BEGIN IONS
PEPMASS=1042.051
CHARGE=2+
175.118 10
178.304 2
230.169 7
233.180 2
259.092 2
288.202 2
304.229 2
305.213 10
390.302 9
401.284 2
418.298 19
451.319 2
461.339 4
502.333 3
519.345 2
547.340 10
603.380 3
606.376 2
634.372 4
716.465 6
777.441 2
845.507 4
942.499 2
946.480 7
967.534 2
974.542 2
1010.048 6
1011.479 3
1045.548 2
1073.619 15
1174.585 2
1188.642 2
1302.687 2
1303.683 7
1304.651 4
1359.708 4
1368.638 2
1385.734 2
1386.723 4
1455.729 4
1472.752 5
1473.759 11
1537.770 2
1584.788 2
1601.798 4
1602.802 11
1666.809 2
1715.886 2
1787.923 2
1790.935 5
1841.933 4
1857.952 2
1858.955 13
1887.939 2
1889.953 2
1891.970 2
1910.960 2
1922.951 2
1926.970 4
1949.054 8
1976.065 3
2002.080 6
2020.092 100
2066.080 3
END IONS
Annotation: 175.118: y1 +R; 288.202: y2 +L; 401.284: y3 +L; 502.333: y4 +T; 603.380: y5 +T; 716.465: y6 +L; 845.507: y7 +E; 974.542: y8 +E; 1073.619: y9 +V; 1188.642: y10 +D; 1302.687: y11 +N; 418.298: b1 +[+304.2071]-L; 547.340: b2 +E; 634.372: b3 +S; 1472.752: y13-64; 1601.798: y14-64; 946.480: b6-64; 1045.548: b7-64; 1174.585: b8-64; 390.302: a1; 519.345: a2; 606.376: a3; 1010.048: precursor-64^2; 305.213: cleaved tag
Plausible peptides:
1) [+304.2071]-LESM[+15.9949]NDVEELTTLLR, high
Mods: a TMTpro tag on the N-terminus and oxidation on M4
Elemental formula: C82[13C]7H152N20[15N]2O32S
Calculated mass: 2082.0839 Da
Matched intensity: 35%
Cleavages seen: 14 of 14
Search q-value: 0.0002
Protein's organism: Mus musculus
Stretches of unproven order: none

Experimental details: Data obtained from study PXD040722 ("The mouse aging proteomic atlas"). Derived from Mus musculus. Sample details: strain: C57BL/6J; genotype: wild type; mixed in run: ages 6, 15, 24 and 30 months. Proteolytic enzyme: trypsin. Data were collected on Orbitrap Fusion Lumos.